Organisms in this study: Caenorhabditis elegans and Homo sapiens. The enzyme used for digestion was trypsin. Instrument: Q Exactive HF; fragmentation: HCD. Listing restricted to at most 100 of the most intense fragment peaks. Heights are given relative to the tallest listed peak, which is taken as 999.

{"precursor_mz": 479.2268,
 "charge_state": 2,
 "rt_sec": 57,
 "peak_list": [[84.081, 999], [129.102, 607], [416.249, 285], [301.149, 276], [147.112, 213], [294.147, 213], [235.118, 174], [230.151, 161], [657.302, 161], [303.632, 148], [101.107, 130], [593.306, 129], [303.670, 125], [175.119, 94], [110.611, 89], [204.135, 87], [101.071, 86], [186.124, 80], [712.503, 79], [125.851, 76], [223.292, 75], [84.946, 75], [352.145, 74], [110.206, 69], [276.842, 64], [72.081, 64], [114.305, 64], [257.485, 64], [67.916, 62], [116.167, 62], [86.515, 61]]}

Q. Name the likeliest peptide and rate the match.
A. {"KGDPHEM(ox)K": "98%"}

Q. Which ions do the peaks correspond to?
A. 84.081 = immonium K-NH3 | 101.107 = a1 | 129.102 = y1-H2O | 147.112 = y1 | 186.124 = b2 | 230.151 = y2-CH4SO | 294.147 = y2 | 301.149 = b3 | 593.306 = y5-CH4SO | 657.302 = y5

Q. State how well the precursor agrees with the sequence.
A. The computed m/z is 479.2266; the error is therefore +0.5 ppm.